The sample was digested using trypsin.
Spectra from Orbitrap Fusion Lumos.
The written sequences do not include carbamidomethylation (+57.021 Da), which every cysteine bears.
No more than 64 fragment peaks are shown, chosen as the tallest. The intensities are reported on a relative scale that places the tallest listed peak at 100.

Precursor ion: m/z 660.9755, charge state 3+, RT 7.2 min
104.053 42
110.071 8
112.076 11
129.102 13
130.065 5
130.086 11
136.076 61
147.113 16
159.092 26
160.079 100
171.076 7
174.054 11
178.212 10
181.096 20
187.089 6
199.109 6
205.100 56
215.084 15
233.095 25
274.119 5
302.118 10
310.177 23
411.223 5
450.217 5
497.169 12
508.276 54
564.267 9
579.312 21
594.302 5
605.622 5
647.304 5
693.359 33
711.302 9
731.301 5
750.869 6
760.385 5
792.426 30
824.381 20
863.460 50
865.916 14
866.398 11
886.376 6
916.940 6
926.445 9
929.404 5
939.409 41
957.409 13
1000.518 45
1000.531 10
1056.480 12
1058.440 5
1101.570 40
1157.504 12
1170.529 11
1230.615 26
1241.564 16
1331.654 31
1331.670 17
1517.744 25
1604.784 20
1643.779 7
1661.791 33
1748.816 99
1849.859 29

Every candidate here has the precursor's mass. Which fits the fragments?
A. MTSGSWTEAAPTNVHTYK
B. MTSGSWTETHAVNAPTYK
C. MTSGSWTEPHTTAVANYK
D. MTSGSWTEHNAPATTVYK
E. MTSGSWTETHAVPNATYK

(B)
Matched ions (b and y): 12 for A, 18 for B, 11 for C, 11 for D and 16 for E.

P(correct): 0.99
Annotation: 147.113 [y1], 310.177 [y2], 411.223 [y3], 508.276 [y4], 579.312 [y5], 693.359 [y6], 792.426 [y7], 863.460 [y8], 1000.518 [y9], 1101.570 [y10], 1230.615 [y11], 1331.654 [y12], 1517.744 [y13], 1604.784 [y14], 1661.791 [y15], 1748.816 [y16], 1849.859 [y17], 233.095 [b2], 129.102 [y1-H2O], 130.086 [y1-NH3], 750.869 [y13-NH3^2], 1643.779 [y15-H2O], 865.916 [y16-H2O^2], 866.398 [y16-NH3^2], 215.084 [b2-H2O], 302.118 [b3-H2O], 205.100 [a2], 181.096 [internal PT-H2O], 199.109 [internal PT], 274.119 [internal SW], 104.053 [imm. M], 110.071 [imm. H], 136.076 [imm. Y], 159.092 [imm. W]